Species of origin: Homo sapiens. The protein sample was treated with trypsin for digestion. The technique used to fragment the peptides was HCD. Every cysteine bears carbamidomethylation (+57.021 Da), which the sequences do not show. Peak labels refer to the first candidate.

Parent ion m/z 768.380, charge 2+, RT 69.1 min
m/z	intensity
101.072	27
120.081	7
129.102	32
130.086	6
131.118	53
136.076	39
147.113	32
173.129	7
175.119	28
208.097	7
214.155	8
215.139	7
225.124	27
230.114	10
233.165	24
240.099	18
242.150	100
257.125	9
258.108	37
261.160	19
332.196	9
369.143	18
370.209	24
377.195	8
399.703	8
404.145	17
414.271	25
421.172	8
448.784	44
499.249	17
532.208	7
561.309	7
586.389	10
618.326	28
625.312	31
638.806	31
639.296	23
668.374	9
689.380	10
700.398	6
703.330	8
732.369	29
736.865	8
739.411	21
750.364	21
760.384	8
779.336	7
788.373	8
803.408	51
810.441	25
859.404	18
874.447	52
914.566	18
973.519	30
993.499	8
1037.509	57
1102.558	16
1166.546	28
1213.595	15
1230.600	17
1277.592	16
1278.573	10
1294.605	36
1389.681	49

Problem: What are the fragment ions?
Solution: 147.113 [y1], 414.271 [y4], 561.309 [y5], 618.326 [y6], 732.369 [y7], 803.408 [y8], 874.447 [y9], 1037.509 [y10], 1166.546 [y11], 1294.605 [y12], 242.150 [b2], 370.209 [b3], 499.249 [b4], 129.102 [y1-18], 130.086 [y1-17], 668.374 [y7-64], 739.411 [y8-64], 1102.558 [y11-64], 1277.592 [y12-17], 638.806 [y12-18^2], 639.296 [y12-17^2], 703.330 [y13-17^2], 225.124 [b2-17], 214.155 [a2], 230.114 [int(QE-28)], 240.099 [int(QE-18)], 257.125 [int(QQ)], 258.108 [int(QE)], 421.172 [int(QEY)], 101.072 [imm Q], 136.076 [imm Y]

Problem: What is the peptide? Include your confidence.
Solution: {"LQQEYAANGM[Oxidation]GPLK": 0.99}